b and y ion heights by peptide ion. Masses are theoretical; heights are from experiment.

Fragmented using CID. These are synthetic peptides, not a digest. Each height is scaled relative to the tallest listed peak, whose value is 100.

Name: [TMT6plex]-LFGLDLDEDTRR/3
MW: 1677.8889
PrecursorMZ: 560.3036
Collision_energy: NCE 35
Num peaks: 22
175.119 6 y1+
216.638 21 y3++
331.220 2 y2+
338.672 34 y5++
343.254 4 b1+
396.186 5 y6++
432.268 4 y3+
452.728 100 y7++
490.323 5 b2+
510.241 3 y8++
547.295 11 y4+
595.294 2 y10++
660.428 10 b4+
668.828 10 y11++
676.337 4 y5+
752.896 27 b11++
775.455 69 b5+
791.364 1 y6+
888.539 3 b6+
1003.566 15 b7+
1132.559 2 y9+
1247.636 7 b9+

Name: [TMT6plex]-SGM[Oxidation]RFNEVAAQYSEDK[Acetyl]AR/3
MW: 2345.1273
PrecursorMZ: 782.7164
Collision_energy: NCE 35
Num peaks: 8
416.262 3 y3+
531.289 1 y4+
534.261 1 b7++
718.861 2 b11++
747.363 2 y6+
761.860 100 y13++
910.427 2 y7+
965.944 4 b15++

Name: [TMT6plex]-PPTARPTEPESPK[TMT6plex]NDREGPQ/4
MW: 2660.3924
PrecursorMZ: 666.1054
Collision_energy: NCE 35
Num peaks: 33
244.129 3 y2+
301.151 1 y3+
376.734 19 b5++
475.785 1 b7++
525.323 4 b3+
528.272 3 y12+++
540.306 48 b8++
586.294 40 y5+
596.361 8 b4+
616.352 10 b13+++
635.341 14 y9++
637.320 7 y15+++
653.354 21 b10++
654.367 11 b14+++
678.857 27 y10++
692.709 100 b15+++
696.870 10 b11++
743.378 1 y11++
745.396 3 b12++
752.462 3 b5+
779.066 19 y19+++
787.757 7 b17+++
791.905 86 y12++
806.764 5 b18+++
815.364 5 y7+
839.115 5 b19+++
856.426 3 y13++
906.950 8 y14++
924.025 4 b13++
955.476 40 y15++
1079.605 1 b8+
1168.096 1 y19++
1176.657 3 b9+

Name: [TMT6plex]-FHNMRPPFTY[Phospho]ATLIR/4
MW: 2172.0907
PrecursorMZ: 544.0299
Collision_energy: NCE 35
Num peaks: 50
175.119 12 y1+
201.147 2 y3++
251.671 2 y4++
257.652 17 b2++
287.190 4 y5++
288.203 25 y2+
305.832 3 b5+++
314.674 50 b3++
338.183 14 b6+++
370.534 7 b7+++
377.239 23 b1+
380.194 8 b4++
401.287 45 y3+
408.704 5 y6++
419.557 16 b8+++
453.239 29 b9+++
458.245 61 b5++
459.228 56 y7++
472.246 21 y11+++
502.335 73 y4+
506.771 24 b6++
514.298 47 b2+
515.926 47 y12+++
532.762 41 y8++
534.249 24 b10+++
553.941 6 y13+++
555.297 13 b7++
557.928 12 b11+++
573.372 42 y5+
581.289 3 y9++
591.611 16 b12+++
599.627 10 y14+++
628.832 100 b8++
629.815 40 y10++
667.000 11 b14+++
679.355 52 b9++
707.866 19 y11++
759.381 5 b4+
773.386 29 y12++
800.870 49 b10++
816.402 22 y6+
830.407 37 y13++
836.389 15 b11++
886.913 4 b12++
898.937 2 y14++
915.482 5 b5+
917.449 7 y7+
943.455 4 b13++
1161.570 1 y9+
1258.623 2 y10+

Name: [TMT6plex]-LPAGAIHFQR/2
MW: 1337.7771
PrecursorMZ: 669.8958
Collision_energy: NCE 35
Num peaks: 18
343.254 38 b1+
440.307 1 b2+
445.276 4 b7++
450.246 2 y3+
498.772 6 y9++
511.344 2 b3+
518.811 4 b8++
568.366 2 b4+
582.840 4 b9++
587.305 4 y4+
700.389 2 y5+
752.487 5 b6+
828.448 3 y7+
889.546 4 b7+
899.485 3 y8+
996.537 100 y9+
1036.614 2 b8+
1164.673 6 b9+

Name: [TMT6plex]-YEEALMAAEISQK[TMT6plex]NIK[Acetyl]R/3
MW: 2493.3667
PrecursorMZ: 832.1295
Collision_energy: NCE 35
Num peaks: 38
345.224 8 y2+
393.234 15 b1+
458.309 10 y3+
465.308 4 y5++
522.276 23 b2+
529.338 8 y6++
572.352 25 y4+
629.396 71 y8++
651.319 43 b3+
693.917 16 y9++
722.356 75 b4+
729.435 29 y10++
764.954 20 y11++
835.440 60 b5+
887.016 19 y13++
922.535 55 y14++
929.609 31 y5+
962.018 32 b13++
966.480 47 b6+
987.056 32 y15++
1019.040 49 b14++
1037.517 38 b7+
1051.578 53 y16++
1057.668 17 y6+
1075.582 40 b15++
1108.555 26 b8+
1144.700 45 y7+
1160.635 100 b16++
1237.597 39 b9+
1257.784 16 y8+
1350.681 11 b10+
1386.827 11 y9+
1437.713 3 b11+
1457.864 11 y10+
1528.901 10 y11+
1565.772 1 b12+
1659.941 7 y12+
1773.025 2 y13+

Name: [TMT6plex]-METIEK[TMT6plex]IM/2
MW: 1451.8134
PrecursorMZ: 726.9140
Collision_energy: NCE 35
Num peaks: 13
361.211 13 b1+
490.253 21 b2+
546.812 2 y7++
591.301 14 b3+
595.846 100 b6++
620.400 23 y3+
652.388 81 b7++
704.385 24 b4+
749.443 17 y4+
833.428 22 b5+
862.527 10 y5+
963.575 29 y6+
1092.617 19 y7+

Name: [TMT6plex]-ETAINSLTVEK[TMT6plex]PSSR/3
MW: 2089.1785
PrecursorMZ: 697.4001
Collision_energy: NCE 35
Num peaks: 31
262.151 3 y2+
359.213 17 b1+
402.250 77 y5++
446.236 52 y4+
460.260 8 b2+
466.772 6 y6++
516.306 14 y7++
531.298 35 b3+
566.830 25 y8++
623.372 8 y9++
644.382 45 b4+
666.888 14 y10++
723.909 12 y11++
758.425 22 b5+
780.451 11 y12++
803.494 20 y5+
815.970 8 y13++
822.982 100 b11++
845.457 25 b6+
866.494 40 y14++
915.025 6 b13++
932.536 40 y6+
958.541 51 b7+
1031.605 17 y7+
1059.588 8 b8+
1132.652 20 y8+
1158.657 3 b9+
1245.736 3 y9+
1287.699 22 b10+
1332.768 3 y10+
1446.811 3 y11+

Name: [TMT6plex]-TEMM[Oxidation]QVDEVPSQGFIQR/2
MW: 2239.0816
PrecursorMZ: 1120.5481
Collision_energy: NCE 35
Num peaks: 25
331.218 1 b1+
416.262 2 y3+
460.260 10 b2+
563.330 3 y4+
591.301 9 b3+
620.352 6 y5+
738.336 3 b4+
748.410 3 y6+
835.442 3 y7+
866.395 7 b5+
932.495 100 y8+
965.463 9 b6+
1031.563 28 y9+
1080.490 45 b7+
1160.606 61 y10+
1209.533 19 b8+
1275.633 21 y11+
1308.601 38 b9+
1374.701 9 y12+
1405.654 1 b10+
1502.760 6 y13+
1620.745 2 b12+
1649.795 2 y14+
1780.836 3 y15+
1909.878 2 y16+

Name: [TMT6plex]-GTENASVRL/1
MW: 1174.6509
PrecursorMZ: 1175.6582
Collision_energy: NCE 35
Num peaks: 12
388.239 6 b2+
474.303 7 y4+
517.282 15 b3+
545.341 8 y5+
631.325 23 b4+
659.383 91 y6+
702.362 31 b5+
788.426 6 y7+
789.394 48 b6+
888.462 63 b7+
889.474 7 y8+
1044.564 100 b8+

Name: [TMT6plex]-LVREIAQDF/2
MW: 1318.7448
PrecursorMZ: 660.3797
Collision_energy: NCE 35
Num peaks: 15
281.113 1 y2+
343.254 2 b1+
364.237 3 b4++
420.779 2 b5++
442.323 3 b2+
456.297 3 b6++
520.327 16 b7++
577.840 100 b8++
598.424 1 b3+
727.466 1 b4+
840.550 2 b5+
878.437 1 y7+
911.588 4 b6+
977.505 3 y8+
1039.646 3 b7+